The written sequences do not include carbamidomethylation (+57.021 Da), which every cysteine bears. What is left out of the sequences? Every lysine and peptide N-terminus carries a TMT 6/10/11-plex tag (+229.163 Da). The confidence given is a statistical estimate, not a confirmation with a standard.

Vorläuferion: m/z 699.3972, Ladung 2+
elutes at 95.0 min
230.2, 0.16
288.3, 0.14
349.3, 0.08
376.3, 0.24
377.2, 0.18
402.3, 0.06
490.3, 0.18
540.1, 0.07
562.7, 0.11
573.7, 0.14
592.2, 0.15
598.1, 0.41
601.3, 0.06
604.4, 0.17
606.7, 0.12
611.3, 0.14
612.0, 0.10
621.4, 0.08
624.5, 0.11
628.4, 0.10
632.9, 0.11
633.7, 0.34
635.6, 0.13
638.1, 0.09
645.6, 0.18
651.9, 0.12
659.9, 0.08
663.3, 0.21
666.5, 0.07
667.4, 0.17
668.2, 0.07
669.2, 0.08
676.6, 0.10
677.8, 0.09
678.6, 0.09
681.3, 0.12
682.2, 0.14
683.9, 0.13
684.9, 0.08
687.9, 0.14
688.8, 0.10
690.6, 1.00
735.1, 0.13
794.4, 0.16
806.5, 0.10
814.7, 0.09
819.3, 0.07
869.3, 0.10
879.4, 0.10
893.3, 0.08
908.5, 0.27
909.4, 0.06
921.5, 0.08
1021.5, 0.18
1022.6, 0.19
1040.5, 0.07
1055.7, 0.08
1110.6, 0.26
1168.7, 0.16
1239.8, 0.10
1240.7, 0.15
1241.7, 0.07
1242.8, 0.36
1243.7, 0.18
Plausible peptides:
#1 FLNMASEK - 0.99
Modifications: only the fixed ones
Theoretical neutral mass: 1396.7790 Da
Error: +0.6 ppm
Species: Paratrimastix pyriformis
Neutral mass: 1396.780 Da
Fragment assignments:
376.3,y1+ +K
592.2,y3+ +SE
663.3,y4+ +A
794.4,y5+ +M
908.5,y6+ +N
1021.5,y7+ +L
490.3,b2+ +FL
604.4,b3+ +N
806.5,b5+ +MA
1022.6,b7+ +SE
349.3,a1+
690.6,p-H2O++
909.4,y6+ iso1

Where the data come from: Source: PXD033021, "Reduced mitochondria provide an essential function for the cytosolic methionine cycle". Sample source (organism): Paratrimastix pyriformis. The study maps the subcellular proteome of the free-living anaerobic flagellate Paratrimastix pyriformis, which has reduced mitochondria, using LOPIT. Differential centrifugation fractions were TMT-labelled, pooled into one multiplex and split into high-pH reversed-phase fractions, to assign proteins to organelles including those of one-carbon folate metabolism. Conditions of this sample: material: cells; tmt channels: differential centrifugation subcellular fractions (LOPIT). Digestion of the proteins employed trypsin. Instrument: Orbitrap Fusion (fragmentation by CID). Expect fragment mass errors of up to 0.5 m/z.